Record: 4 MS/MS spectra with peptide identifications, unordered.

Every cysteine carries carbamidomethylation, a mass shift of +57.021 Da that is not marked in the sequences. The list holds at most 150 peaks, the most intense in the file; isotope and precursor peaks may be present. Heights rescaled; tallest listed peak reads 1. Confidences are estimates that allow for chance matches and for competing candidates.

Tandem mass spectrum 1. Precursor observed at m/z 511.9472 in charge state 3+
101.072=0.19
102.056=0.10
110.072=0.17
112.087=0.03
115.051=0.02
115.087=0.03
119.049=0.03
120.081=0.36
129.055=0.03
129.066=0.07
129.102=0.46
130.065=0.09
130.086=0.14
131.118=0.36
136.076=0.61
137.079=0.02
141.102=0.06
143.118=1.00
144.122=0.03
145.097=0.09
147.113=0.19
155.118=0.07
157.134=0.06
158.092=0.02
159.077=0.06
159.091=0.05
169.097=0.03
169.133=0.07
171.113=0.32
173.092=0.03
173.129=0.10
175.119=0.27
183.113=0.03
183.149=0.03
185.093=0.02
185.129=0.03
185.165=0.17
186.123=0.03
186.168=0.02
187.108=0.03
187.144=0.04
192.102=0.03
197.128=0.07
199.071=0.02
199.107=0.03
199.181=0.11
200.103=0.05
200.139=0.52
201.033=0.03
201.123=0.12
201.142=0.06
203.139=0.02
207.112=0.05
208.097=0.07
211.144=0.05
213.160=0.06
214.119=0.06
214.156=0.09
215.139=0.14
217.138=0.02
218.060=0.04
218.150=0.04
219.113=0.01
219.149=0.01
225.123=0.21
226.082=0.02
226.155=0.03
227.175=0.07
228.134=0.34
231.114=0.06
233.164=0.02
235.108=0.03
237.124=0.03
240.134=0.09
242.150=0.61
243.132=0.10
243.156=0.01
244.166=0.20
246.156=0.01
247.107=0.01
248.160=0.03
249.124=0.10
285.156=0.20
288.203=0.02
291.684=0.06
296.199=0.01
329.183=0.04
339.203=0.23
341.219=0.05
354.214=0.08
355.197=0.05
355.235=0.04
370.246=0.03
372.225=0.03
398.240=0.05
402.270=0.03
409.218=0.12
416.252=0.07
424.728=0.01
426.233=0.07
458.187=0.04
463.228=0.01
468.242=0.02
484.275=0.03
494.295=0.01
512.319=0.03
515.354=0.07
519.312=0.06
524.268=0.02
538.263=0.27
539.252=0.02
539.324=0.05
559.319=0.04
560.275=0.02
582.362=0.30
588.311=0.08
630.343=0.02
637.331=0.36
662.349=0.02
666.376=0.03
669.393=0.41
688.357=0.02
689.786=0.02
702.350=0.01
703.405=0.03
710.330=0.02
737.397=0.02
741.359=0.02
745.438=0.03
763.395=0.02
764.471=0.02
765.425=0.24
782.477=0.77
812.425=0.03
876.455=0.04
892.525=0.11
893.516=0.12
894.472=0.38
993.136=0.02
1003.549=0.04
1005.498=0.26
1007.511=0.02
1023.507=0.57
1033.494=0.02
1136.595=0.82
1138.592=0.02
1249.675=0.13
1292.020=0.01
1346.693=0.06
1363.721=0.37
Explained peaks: 102.06: imm E, 112.09: imm R-NH3, 120.08: imm F, 143.12: a2, 144.12: a2 M+1, 158.09: y1-NH3, 171.11: b2, 175.12: y1, 285.16: b3, 341.22: internal NII, 370.25: a4, 398.24: b4, 409.22: y3, 494.30: b5-NH3, 538.26: y4, 637.33: y5, 765.43: y6, 876.46: y7-H2O, 894.47: y7, 1005.50: y8-H2O, 1023.51: y8, 1136.60: y9, 1249.68: y10, 1346.69: y11-NH3, 1363.72: y11
Best match: AVNIIEEKVEFSR (prob. 99%)

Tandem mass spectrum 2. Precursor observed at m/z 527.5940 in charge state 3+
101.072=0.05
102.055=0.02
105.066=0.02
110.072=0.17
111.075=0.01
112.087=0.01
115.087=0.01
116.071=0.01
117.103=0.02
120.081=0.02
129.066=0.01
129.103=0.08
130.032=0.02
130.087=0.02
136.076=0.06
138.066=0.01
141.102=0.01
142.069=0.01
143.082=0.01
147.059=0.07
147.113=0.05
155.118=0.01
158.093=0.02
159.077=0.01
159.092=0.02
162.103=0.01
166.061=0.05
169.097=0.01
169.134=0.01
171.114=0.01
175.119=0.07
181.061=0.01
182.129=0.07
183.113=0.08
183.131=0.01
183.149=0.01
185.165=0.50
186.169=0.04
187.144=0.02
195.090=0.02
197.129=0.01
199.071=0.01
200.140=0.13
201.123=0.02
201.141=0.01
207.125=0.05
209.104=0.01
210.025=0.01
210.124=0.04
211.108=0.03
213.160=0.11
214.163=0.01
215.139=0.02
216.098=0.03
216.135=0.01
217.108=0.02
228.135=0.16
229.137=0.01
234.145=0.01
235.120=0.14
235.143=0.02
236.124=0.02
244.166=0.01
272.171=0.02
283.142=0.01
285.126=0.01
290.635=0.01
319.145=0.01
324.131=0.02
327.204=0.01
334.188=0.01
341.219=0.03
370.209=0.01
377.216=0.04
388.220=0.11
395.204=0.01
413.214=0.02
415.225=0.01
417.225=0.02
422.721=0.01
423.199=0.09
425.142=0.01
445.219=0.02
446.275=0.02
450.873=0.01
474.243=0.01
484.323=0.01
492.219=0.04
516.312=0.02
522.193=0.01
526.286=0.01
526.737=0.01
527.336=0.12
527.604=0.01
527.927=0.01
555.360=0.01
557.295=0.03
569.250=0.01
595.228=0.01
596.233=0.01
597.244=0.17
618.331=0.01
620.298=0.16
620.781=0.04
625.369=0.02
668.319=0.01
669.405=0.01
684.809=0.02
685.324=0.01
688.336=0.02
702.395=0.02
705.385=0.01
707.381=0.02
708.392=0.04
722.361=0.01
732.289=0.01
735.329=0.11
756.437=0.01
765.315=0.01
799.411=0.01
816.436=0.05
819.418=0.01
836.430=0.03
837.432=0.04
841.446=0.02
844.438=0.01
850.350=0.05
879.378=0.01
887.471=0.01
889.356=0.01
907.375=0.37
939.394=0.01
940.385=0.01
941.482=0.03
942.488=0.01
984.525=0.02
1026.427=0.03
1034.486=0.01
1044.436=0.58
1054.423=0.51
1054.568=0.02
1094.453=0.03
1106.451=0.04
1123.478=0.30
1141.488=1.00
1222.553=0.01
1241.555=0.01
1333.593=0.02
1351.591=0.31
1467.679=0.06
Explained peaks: 101.07: imm Q, 102.06: imm E, 110.07: imm H, 111.08: imm H M+1, 112.09: imm R-NH3, 158.09: y1-NH3, 169.13: internal VP-CO, 175.12: y1, 185.17: a2, 186.17: a2 M+1, 195.09: internal HG, 197.13: internal VP, 200.14: internal VQ-CO, 201.14: internal VQ-CO M+1, 207.13: internal PH-CO, 213.16: b2, 214.16: b2 M+1, 228.14: internal VQ, 229.14: internal VQ M+1, 235.12: internal PH, 236.12: internal PH M+1, 327.20: internal VQV, 334.19: internal VPH, 341.22: b3, 377.22: y3, 425.14: internal HGDD, 522.19: internal PHGDD, 620.30: y6, 620.78: y12(2+), 684.81: y13(2+), 735.33: y7, 850.35: y8, 907.38: y9, 1026.43: y10-H2O, 1044.44: y10, 1123.48: y11-H2O, 1141.49: y11, 1222.55: y12-H2O, 1351.59: y13-NH3, 1467.68: y14
Best match: IVQVPHGDDGGETTR (prob. 99%)

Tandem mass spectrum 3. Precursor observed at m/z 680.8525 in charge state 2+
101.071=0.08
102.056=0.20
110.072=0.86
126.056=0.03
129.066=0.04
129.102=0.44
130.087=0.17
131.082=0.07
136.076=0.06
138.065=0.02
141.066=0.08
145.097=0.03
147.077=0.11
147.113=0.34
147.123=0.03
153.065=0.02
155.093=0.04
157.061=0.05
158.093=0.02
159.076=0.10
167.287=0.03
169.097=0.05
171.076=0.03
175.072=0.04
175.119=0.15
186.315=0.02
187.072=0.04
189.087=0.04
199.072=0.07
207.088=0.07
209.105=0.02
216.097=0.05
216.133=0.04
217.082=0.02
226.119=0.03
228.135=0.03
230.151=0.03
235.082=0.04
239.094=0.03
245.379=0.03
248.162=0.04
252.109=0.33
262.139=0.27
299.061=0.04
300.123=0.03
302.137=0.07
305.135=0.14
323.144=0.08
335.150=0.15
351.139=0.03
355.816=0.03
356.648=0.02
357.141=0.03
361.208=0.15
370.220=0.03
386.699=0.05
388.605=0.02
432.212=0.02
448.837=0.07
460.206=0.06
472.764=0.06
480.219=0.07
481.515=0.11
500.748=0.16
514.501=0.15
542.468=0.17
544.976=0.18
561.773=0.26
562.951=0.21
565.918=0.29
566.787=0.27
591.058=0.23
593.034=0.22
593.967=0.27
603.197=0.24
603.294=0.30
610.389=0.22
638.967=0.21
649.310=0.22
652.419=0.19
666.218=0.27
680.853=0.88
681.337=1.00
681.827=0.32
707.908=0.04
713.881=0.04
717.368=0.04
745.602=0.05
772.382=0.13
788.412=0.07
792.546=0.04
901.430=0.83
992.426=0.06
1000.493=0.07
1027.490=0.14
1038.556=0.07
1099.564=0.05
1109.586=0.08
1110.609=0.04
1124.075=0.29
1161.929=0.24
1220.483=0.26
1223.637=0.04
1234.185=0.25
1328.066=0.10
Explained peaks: 101.07: imm Q, 102.06: imm E, 110.07: imm H, 129.10: y1-H2O, 130.09: y1-NH3, 147.11: y1, 235.08: b2-NH3, 252.11: b2, 262.14: y2, 305.14: b3-H2O, 323.14: b3, 361.21: y3, 386.70: b7(2+), 432.21: a4, 460.21: b4, 500.75: b9(2+), 680.85: prec(2+), 717.37: y6, 772.38: b7, 788.41: y7, 901.43: b8, 1000.49: b9, 1038.56: y9, 1099.56: b10, 1109.59: y10, 1223.64: y11
Best match: HNAHLAQEVVDK (prob. 99%)

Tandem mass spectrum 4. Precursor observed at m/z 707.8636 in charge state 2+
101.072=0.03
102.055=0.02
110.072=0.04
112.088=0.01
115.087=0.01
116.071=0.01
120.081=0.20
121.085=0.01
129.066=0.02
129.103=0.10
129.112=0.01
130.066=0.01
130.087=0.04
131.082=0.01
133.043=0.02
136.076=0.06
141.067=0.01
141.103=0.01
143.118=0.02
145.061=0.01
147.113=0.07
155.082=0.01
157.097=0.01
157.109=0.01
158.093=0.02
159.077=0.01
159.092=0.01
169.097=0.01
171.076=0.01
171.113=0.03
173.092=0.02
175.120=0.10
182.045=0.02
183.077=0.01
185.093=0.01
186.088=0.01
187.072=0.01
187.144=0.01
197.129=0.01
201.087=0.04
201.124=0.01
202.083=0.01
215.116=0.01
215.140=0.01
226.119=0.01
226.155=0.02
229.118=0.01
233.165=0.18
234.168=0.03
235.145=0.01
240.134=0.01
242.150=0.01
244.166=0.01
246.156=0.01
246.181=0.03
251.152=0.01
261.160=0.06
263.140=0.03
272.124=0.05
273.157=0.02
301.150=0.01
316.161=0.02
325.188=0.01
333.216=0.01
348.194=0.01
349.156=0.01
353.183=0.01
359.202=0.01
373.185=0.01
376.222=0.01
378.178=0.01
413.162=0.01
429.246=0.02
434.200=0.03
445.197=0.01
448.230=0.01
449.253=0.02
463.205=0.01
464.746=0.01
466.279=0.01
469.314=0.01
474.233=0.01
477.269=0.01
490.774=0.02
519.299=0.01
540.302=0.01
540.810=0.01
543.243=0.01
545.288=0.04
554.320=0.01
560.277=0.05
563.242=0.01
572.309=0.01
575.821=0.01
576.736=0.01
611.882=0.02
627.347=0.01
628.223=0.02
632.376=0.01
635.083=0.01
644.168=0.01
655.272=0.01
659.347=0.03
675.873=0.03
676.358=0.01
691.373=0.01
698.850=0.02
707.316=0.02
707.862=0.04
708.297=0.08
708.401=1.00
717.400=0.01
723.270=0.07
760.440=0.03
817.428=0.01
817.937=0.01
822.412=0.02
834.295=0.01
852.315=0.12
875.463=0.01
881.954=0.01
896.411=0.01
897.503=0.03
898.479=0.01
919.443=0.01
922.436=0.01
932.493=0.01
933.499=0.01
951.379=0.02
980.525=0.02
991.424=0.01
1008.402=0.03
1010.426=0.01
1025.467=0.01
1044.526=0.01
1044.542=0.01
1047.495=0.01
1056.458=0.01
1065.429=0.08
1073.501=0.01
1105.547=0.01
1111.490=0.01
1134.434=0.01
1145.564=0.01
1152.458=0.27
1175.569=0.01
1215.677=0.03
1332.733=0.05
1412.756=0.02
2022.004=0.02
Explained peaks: 101.07: imm Q, 102.06: a1, 110.07: imm H, 129.10: y1-H2O, 130.09: y1-NH3, 133.04: imm C(cam), 147.11: y1, 173.09: a2, 183.08: b2-H2O, 201.09: b2, 246.18: y2, 272.12: b3, 353.18: b4-H2O, 449.25: y7(2+), 519.30: y4, 540.30: y9-CH4SO(2+), 572.31: y9(2+), 632.38: y5, 698.85: prec-H2O(2+), 707.86: prec(2+), 760.44: y6, 897.50: y7, 1044.53: y8, 1056.46: b9, 1105.55: b10-CH4SO
Best match: EAAVM[Oxidation]HQLCLVK (prob. 99%)

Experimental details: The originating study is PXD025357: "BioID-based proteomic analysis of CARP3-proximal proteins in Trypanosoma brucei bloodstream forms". The sample was taken from Trypanosoma brucei. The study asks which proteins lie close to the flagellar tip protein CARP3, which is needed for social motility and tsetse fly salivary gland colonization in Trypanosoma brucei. Digestion protease: trypsin. MS instrument: Q Exactive. Multiply charged fragments may be listed at their singly charged m/z, since the data were charge-deconvoluted.